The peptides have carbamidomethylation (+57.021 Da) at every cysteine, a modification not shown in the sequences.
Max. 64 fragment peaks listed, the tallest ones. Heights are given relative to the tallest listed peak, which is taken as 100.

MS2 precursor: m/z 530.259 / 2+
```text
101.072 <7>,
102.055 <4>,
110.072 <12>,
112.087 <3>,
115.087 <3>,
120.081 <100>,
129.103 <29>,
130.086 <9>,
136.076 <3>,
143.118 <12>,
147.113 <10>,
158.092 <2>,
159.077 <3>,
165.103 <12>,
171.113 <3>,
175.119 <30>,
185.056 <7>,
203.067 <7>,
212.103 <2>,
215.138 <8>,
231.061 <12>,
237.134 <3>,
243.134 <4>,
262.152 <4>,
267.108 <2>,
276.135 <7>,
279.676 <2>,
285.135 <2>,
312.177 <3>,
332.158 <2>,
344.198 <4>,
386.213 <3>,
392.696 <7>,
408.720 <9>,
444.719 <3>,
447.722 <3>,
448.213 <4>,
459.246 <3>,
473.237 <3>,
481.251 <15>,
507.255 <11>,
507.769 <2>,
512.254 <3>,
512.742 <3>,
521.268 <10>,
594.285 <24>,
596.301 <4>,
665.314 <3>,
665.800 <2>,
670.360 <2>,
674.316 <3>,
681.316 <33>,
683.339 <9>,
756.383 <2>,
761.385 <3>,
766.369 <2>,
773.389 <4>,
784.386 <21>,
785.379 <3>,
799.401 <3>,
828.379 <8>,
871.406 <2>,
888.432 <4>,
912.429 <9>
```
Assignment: FQTSHFHR 0.99
Formula: C48H66N16O12
Matched intensity: 43%
Bond coverage: 7 of 7
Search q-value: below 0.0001
From protein: Protein FAM83H (FAM83H, Q6ZRV2)
Species: Homo sapiens
Measured neutral mass: 1058.503 Da
Ion assignments:
mz,ion
120.081,F immonium
175.119,y1
784.386,y6
110.072,H immonium
683.339,y5
912.429,y7
101.072,Q immonium
392.696,y6++
276.135,b2
448.213,y7-NH3++
596.301,y4
459.246,y3
112.087,R-NH3 immonium
447.722,y7-H2O++
312.177,y2
158.092,y1-NH3
766.369,y6-H2O
285.135,internal HF

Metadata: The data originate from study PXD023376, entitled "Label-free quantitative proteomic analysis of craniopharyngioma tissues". The sample analysed here came from Homo sapiens. Sample details: material: tumor tissue; clinical group: papillary craniopharyngioma. The digestion used trypsin. MS instrument: Q Exactive Plus | fragmentation: HCD.